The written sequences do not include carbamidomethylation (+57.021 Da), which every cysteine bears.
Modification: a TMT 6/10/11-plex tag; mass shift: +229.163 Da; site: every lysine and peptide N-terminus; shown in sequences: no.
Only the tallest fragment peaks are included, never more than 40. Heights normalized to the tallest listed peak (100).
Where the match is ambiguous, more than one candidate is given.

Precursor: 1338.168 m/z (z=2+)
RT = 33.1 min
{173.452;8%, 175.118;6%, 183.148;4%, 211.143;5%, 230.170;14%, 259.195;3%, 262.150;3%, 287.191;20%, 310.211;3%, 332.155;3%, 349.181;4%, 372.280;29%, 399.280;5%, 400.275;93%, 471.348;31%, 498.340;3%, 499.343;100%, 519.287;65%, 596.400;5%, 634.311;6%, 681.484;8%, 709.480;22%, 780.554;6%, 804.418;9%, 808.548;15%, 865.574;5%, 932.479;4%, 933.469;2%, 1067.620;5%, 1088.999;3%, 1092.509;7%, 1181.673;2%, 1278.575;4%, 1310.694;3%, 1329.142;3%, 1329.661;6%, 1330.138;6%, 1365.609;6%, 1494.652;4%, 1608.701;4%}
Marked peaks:
175.118 → y1
183.148 → PL-CO internal
211.143 → PL internal
230.170 → whole tag
259.195 → a1
262.150 → y2
287.191 → b1
310.211 → LVP internal
332.155 → y3-NH3
349.181 → y3
372.280 → a2
400.275 → b2
471.348 → a3
499.343 → b3
519.287 → y5
596.400 → b4
634.311 → y6
681.484 → a5
709.480 → b5
780.554 → a6
804.418 → y8
808.548 → b6
865.574 → b7
932.479 → y9
1067.620 → b9
1088.999 → y20^2+
1092.509 → y10
1181.673 → b10
1278.575 → y11
1329.661 → precursor-NH3^2+
1365.609 → y12
1494.652 → y13
1608.701 → y14
Possible peptides:
  GLVPLVGSN[+0.9840]NESWCQGLDGLSSR [secure, 98%]
Calculated mass: 2674.3224 Da | Intensity explained: 94%

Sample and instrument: The sample originates from Arabidopsis thaliana. Recorded for this sample: material: seedling. Digestion was done with trypsin. For these measurements the instrument was Q Exactive and fragmentation was done by HCD.